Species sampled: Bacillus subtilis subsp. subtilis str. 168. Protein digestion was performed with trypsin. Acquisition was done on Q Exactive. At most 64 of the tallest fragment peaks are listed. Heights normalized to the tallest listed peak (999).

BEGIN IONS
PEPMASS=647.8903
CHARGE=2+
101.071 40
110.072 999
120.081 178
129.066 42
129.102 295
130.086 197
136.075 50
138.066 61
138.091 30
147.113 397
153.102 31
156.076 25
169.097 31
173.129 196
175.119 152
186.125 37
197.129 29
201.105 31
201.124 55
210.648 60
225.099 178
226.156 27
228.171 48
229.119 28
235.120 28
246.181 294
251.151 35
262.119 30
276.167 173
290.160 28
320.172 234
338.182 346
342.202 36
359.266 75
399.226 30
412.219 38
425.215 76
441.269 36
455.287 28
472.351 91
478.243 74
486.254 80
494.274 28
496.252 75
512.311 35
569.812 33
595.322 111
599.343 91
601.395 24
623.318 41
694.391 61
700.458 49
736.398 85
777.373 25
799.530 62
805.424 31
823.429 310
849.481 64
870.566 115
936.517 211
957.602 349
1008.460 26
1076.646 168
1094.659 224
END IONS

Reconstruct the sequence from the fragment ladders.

A precursor at m/z 647.8903 with charge 2+ means a neutral mass of 1293.766 Da.

y-ion series, C-terminus onward, starting at 19.018 (water plus a proton):
y1 147.113: +128.095 = K
y2 246.181: +99.068 = V
y3 359.266: +113.085 = L/I
y4 472.351: +113.085 = L/I
y5 601.395: +129.044 = E
y6 700.458: +99.063 = V
y7 799.530: +99.072 = V
y8 870.566: +71.036 = A
y9 957.602: +87.036 = S
y10 1094.659: +137.057 = H
Last y ion to MH+: 200.11 = a gap that fits L/I + S, or T + V (order open)

b fragments, read from the N-terminus, starting with one proton (1.007):
b2 201.124: +200.117 = a gap that fits L/I + S, or T + V (order open)
b3 338.182: +137.058 = H
b4 425.215: +87.033 = S
b5 496.252: +71.037 = A
b6 595.322: +99.070 = V
b7 694.391: +99.069 = V
b8 823.429: +129.038 = E
b9 936.517: +113.088 = L/I
From the end of the b ladder to the whole peptide (MH+, less water): 340.25 = a gap (residues unknown)

Putting the steps together: <200.117>HSAVVELLVK. This is not a full sequence. L stands for leucine or isoleucine, which have the same mass.

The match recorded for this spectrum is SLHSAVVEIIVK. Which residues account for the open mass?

200.117 = SL (calculated 200.116)
Peptide mass: 1293.766 Da (calculated).

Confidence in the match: confident
Annotated peaks: 110.072 = H immonium | 147.113 = y1 | 957.602 = y9 | 338.182 = b3 | 823.429 = b8 | 129.102 = y1-H2O | 246.181 = y2 | 320.172 = b3-H2O | 1094.659 = y10 | 936.517 = b9 | 130.086 = y1-NH3 | 173.129 = a2 | 225.099 = int HS | 1076.646 = y10-H2O | 870.566 = y8 | 595.322 = b6 | 472.351 = y4 | 425.215 = b4 | 359.266 = y3 | 496.252 = b5 | 478.243 = b5-H2O | 799.530 = y7 | 694.391 = b7 | 201.124 = b2 | 700.458 = y6 | 228.171 = y2-H2O | 412.219 = b8^2+ | 441.269 = int VVEI | 342.202 = int VEI | 251.151 = int LH | 805.424 = b8-H2O | 399.226 = int AVVE | 229.119 = int VE | 455.287 = int VEII | 601.395 = y5